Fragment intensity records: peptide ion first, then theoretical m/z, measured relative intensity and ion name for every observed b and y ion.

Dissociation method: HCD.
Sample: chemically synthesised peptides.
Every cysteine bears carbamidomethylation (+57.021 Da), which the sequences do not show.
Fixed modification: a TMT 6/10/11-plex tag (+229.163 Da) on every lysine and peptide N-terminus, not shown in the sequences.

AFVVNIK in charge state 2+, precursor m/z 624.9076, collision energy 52
301.207 ... 1000 (b1)
376.276 ... 250 (y1)
448.276 ... 870 (b2)
489.360 ... 80 (y2)
547.344 ... 340 (b3)
603.403 ... 70 (y3)
646.413 ... 90 (b4)
702.471 ... 20 (y4)
760.456 ... 50 (b5)
801.540 ... 10 (y5)

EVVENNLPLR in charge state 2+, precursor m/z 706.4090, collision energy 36
175.119 ... 690 (y1)
359.213 ... 560 (b1)
385.256 ... 310 (y3)
458.281 ... 400 (b2)
498.340 ... 140 (y4)
557.350 ... 410 (b3)
612.383 ... 140 (y5)
686.392 ... 420 (b4)
726.426 ... 350 (y6)
800.435 ... 460 (b5)
855.468 ... 260 (y7)
914.478 ... 1000 (b6)
954.537 ... 420 (y8)
1027.562 ... 500 (b7)
1053.605 ... 580 (y9)
1124.615 ... 30 (b8)
1237.699 ... 220 (b9)

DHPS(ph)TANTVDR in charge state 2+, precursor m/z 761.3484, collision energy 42
175.119 ... 570 (y1)
290.146 ... 40 (y2)
345.197 ... 1000 (b1)
389.214 ... 40 (y3)
482.256 ... 650 (b2)
490.262 ... 40 (y4)
579.309 ... 30 (b3)
604.305 ... 50 (y5)
675.342 ... 80 (y6)
776.390 ... 60 (y7)

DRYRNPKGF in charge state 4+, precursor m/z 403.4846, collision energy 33
166.086 ... 1000 (y1)
223.108 ... 643 (y2)
251.153 ... 357 (b2^2)
274.159 ... 143 (b4^3)
312.173 ... 500 (b5^3)
339.213 ... 214 (y4^2)
345.197 ... 714 (b1)
422.914 ... 571 (y8^3)
474.285 ... 143 (y6^2)
516.283 ... 214 (b6^2)
555.817 ... 500 (y7^2)
580.366 ... 357 (y3)
677.418 ... 500 (y4)

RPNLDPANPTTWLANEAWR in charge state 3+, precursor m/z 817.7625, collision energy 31
175.119 ... 62 (y1)
413.243 ... 1000 (b5^2)
432.235 ... 31 (y3)
497.288 ... 62 (b7^2)
554.309 ... 344 (b8^2)
602.835 ... 31 (b9^2)
653.359 ... 125 (b10^2)
672.838 ... 94 (y11^2)
675.321 ... 62 (y5)
703.883 ... 125 (b11^2)
746.358 ... 219 (y6)
796.923 ... 62 (b12^2)
813.905 ... 31 (y14^2)
825.478 ... 156 (b5)
853.465 ... 94 (b13^2)
859.442 ... 188 (y7)
993.568 ... 62 (b7)
1010.526 ... 31 (b16^2)
1045.521 ... 188 (y8)
1107.611 ... 188 (b8)
1146.569 ... 188 (y9)
1247.617 ... 62 (y10)
1344.670 ... 156 (y11)
1626.802 ... 188 (y14)

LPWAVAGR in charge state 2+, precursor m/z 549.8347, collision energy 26
175.119 ... 70 (y1)
303.178 ... 10 (y3)
343.254 ... 730 (b1)
378.711 ... 40 (y7^2)
626.386 ... 30 (b3)
659.362 ... 20 (y6)
697.423 ... 90 (b4)
756.415 ... 1000 (y7)
796.492 ... 100 (b5)
867.529 ... 60 (b6)
924.550 ... 60 (b7)

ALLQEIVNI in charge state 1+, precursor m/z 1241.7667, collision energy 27
301.207 ... 80 (b1)
414.291 ... 160 (b2)
527.375 ... 260 (b3)
655.434 ... 290 (b4)
715.398 ... 20 (y6)
784.477 ... 710 (b5)
828.483 ... 20 (y7)
897.561 ... 1000 (b6)
996.629 ... 910 (b7)
1110.672 ... 360 (b8)